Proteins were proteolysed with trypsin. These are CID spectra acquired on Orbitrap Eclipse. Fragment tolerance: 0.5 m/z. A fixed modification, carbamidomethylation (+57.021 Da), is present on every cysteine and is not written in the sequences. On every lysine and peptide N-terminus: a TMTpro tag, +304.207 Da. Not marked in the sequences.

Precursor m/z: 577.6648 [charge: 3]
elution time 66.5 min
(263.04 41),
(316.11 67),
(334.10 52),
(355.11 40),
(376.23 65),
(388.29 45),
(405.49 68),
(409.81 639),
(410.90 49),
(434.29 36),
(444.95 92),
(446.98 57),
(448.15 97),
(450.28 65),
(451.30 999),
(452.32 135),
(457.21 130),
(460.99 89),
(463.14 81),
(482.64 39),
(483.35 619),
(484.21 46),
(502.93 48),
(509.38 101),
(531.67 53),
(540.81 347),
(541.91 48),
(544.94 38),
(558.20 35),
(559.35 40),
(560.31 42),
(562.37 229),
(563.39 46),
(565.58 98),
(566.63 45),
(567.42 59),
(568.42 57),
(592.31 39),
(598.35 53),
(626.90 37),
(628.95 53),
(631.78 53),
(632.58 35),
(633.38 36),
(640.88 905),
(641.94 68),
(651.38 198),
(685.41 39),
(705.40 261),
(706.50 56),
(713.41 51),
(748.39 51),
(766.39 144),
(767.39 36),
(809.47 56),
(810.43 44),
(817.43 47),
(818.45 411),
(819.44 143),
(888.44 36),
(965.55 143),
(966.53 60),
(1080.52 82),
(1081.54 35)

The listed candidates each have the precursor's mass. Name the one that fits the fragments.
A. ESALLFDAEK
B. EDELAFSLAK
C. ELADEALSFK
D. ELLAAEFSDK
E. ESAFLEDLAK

Result: A, ESALLFDAEK. How many b and y ions match? 10 for A, 3 for B, 4 for C, 3 for D and 4 for E.

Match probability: 99%
Annotation:
451.30  y1
640.88  b9 2+
409.81  b5 2+
483.35  b6 2+
818.45  b5
540.81  b7 2+
705.40  b4
562.37  y2-H2O
651.38  y3
766.39  y4
819.44  b5 iso1
965.55  b6
452.32  y1 iso1
457.21  y5 2+
448.15  y5-H2O 2+
1080.52  b7
966.53  b6 iso1
706.50  b4 iso1
748.39  y4-H2O
592.31  b3
633.38  y3-H2O
767.39  y4 iso1
1081.54  b7 iso1